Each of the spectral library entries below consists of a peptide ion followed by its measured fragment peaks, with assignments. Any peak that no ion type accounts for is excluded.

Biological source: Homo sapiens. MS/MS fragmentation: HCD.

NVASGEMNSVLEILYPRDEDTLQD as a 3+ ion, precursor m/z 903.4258
134.044 = 10.9 "y1+"
136.075 = 19.1 "imm(Y)"
186.123 = 87.0 "a2+"
214.118 = 70.7 "b2+"
215.139 = 6.2 "internal-TL"
242.150 = 11.9 "internal-LQ"
243.133 = 33.5 "internal-LE"
244.092 = 84.8 "y2-H2O+"
245.075 = 65.5 "y2-NH3+"
262.102 = 60.0 "y2+"
285.154 = 36.4 "b3+"
356.216 = 18.3 "internal-LEI"
372.186 = 15.0 "b4+"
558.247 = 10.5 "b6+"
613.255 = 18.7 "internal-PRDED"
689.285 = 6.3 "b7+"
714.299 = 18.2 "internal-PRDEDT"
872.361 = 14.5 "b9-H2O+"
971.424 = 15.9 "b10-H2O+"
989.432 = 27.6 "b10+"
991.433 = 14.1 "y8+"
1071.460 = 11.3 "y9-NH3+"
1088.482 = 100.0 "y9+"
1102.514 = 10.7 "b11+"
1131.525 = 9.6 "y19-H2O++"
1214.542 = 16.3 "b12-NH3+"
1231.569 = 44.4 "b12+"
1234.524 = 14.8 "y10-NH3+"
1251.544 = 57.5 "y10+"
1344.643 = 15.8 "b13+"
1364.618 = 26.0 "y11+"
Confidence in the match: confident, 99%